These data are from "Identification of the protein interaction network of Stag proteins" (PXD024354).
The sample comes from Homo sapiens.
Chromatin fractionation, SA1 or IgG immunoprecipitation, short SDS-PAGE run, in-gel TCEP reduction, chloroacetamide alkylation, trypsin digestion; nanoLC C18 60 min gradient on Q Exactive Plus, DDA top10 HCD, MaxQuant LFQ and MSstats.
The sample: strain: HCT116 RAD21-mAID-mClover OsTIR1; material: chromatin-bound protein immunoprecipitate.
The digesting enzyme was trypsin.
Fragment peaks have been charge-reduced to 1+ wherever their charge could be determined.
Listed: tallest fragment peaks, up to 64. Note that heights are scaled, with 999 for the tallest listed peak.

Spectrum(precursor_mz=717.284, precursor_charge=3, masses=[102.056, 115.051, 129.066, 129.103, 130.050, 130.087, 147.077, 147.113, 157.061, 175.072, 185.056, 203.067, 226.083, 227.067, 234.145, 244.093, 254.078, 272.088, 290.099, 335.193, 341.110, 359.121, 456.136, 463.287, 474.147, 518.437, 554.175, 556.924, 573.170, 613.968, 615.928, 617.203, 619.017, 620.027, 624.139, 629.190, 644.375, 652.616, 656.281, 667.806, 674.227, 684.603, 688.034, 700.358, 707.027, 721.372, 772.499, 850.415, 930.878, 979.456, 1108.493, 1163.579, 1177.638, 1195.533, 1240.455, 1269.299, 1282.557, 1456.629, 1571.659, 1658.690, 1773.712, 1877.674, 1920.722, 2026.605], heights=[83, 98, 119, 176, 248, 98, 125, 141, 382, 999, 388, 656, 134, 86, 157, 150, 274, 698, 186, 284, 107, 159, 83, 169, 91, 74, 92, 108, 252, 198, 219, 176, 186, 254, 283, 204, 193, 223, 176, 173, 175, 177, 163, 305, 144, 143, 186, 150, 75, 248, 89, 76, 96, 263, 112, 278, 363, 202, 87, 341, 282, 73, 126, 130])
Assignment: DSSSDSDSSSSEEEEEKTSK
Probability correct: 99%
Modifications: none; Molecular formula: C80H128N22O47; Bond coverage: 16 of 19; Source protein: Nucleolar and coiled-body phosphoprotein 1 (NOLC1, Q14978); Protein positions: 468-487; Taxon: Homo sapiens; Precursor neutral mass: 2148.830 Da
Ion assignments:
  102.056 Imm-E
  129.103 y1-H2O
  130.087 y1-NH3
  147.113 y1
  175.072 a2
  185.056 b2-H2O
  203.067 b2
  234.145 y2
  272.088 b3-H2O
  290.099 b3
  335.193 y3
  359.121 b4-H2O
  463.287 y4
  474.147 b5-H2O
  721.372 y6
  850.415 y7
  930.878 y17++
  979.456 y8
  1108.493 y9
  1195.533 y10
  1282.557 y11
  1456.629 y13
  1571.659 y14
  1658.690 y15
  1773.712 y16